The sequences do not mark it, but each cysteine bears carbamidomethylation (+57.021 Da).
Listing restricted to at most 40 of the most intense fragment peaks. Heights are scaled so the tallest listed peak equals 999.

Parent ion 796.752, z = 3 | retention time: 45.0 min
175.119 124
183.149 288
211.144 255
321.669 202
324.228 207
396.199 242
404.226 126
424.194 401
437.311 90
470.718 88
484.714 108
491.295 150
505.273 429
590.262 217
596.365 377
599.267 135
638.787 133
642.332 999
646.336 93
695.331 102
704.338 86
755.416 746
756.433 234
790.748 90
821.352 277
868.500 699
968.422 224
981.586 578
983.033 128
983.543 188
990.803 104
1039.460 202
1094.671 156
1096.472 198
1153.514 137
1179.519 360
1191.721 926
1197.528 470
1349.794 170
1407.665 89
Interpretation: ATGGHPDGQFAGTPILLLHTTGAR
Conf.: secure
Other candidates: n/a
Mods: none; Monoisotopic mass: 2387.2346 Da; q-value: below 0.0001; Species: Frankia alni; Precursor neutral mass: 2387.234 Da
Assignments: y6+ 642.332, y11+ 1191.721, y7+ 755.416, y8+ 868.500, y9+ 981.586, b13+ 1197.528, y5+ 505.273, b5+ 424.194, y11++ 596.365, b13-H2O+ 1179.519, internal PI-CO 183.149, b9+ 821.352, internal PI 211.144, a5+ 396.199, b10+ 968.422, b13-H2O++ 590.262, internal PIL 324.228, b11+ 1039.460, y6++ 321.669, b12+ 1096.472, y19++ isotope 983.543, y13+ 1349.794, y10+ 1094.671, y9++ 491.295, b13++ 599.267, b14-H2O++ 638.787, y19++ 983.033, y4+ 404.226, y1+ 175.119, b10++ 484.714, b15-H2O++ 695.331, precursor-H2O+++ 790.748, internal PILL 437.311, b15+ 1407.665, b15++ 704.338

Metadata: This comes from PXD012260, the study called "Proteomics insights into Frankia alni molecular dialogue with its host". Sample source (organism): Frankia alni ACN14a. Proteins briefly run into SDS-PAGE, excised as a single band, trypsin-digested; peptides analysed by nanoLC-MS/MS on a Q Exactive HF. Sample conditions: strain: ACN14a. enzyme=trypsin.